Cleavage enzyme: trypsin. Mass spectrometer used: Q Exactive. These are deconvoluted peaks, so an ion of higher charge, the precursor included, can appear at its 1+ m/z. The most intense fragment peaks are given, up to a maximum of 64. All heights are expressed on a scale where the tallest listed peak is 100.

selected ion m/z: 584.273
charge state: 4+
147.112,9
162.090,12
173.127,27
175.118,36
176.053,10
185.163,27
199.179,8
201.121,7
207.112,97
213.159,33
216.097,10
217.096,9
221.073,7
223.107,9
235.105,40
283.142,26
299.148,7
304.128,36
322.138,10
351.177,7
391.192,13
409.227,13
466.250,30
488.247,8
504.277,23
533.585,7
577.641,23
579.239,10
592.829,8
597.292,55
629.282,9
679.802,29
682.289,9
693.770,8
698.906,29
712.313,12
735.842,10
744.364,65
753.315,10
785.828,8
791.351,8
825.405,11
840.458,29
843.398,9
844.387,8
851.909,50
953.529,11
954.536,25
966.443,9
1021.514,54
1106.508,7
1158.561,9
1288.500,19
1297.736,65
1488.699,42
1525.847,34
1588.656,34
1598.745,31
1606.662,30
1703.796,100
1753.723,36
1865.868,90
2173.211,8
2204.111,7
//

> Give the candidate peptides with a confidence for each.
1. FSSFYSQSQNHPVLDMGPHR 99%

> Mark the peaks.
175.12 is y1+; 185.16 is int(VL-CO); 207.11 is a2+; 213.16 is int(VL); 216.10 is int(SQ); 217.10 is b2-H2O+; 235.11 is b2+; 299.15 is y5++; 304.13 is b3-H2O+; 322.14 is b3+; 409.23 is y3+; 466.25 is y4+; 597.29 is y5+; 712.31 is y6+; 735.84 is y13-NH3++; 744.36 is y13++; 825.41 is y7+; 843.40 is y15-NH3++; 851.91 is y15++; 1021.51 is y9+; 1158.56 is y10+; 1598.75 is y14-NH3+; 1865.87 is y16+

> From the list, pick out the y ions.
y1, y3, y4, y5, y6, y7, y9, y10, y13, y15 and y16.